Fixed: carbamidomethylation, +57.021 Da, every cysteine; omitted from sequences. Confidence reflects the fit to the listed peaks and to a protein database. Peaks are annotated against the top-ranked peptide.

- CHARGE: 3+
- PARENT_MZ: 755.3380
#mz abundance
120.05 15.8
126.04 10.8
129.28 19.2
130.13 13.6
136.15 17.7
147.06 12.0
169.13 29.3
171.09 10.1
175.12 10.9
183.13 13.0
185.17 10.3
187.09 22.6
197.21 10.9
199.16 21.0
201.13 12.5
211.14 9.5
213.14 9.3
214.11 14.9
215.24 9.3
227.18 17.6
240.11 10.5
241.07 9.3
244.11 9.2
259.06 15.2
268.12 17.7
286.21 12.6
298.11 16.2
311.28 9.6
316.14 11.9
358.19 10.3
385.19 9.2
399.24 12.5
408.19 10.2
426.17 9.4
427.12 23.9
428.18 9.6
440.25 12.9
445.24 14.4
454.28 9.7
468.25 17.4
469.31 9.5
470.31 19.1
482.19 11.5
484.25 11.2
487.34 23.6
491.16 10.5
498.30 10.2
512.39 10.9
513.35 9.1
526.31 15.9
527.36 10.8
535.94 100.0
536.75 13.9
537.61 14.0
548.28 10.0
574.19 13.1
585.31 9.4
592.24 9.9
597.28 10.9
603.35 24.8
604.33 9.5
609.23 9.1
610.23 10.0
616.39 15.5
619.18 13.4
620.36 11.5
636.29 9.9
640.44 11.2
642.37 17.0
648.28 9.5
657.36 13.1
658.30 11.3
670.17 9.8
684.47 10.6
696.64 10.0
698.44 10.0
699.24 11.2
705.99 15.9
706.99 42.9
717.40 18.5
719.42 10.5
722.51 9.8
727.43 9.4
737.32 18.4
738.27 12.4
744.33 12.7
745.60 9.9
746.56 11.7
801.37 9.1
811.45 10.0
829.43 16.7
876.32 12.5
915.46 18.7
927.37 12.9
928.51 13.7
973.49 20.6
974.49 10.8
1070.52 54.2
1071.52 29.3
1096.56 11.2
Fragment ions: y10(2+) at 535.94, y10 at 1070.52, y10 M+1 at 1071.52, y5 at 603.35, b2-H3PO4 at 199.16, y9 at 973.49, b8-H3PO4 at 829.43, Imm-F at 120.05, b6-H3PO4 at 619.18, b8 at 927.37, y8 at 876.32, y1 at 147.06, b6-H2O at 699.24, y9 M+1 at 974.49, b10(2+) at 548.28, y5 M+1 at 604.33, y11(2+) or y5-H2O at 585.31
Sequence: ES(ph)GTDFPIPAVPPGTDPETEK
Assignment confidence: 0.65
Other possibilities: ESGT(ph)DFPIPAVPPGTDPETEK - 0.30
Same sequence; the site is what is uncertain.
Source protein: Septin-4 (SEPTIN4, O43236) | Residues: 431-451 | Protein's organism: Homo sapiens

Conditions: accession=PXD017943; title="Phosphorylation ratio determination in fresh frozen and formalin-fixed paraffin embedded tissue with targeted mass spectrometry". organism=Homo sapiens. Sample details: material: fresh frozen brain tissue; clinical group: normal brain. MS instrument: Orbitrap Fusion Lumos. Low-resolution MS/MS; allow 0.5 m/z on fragment masses.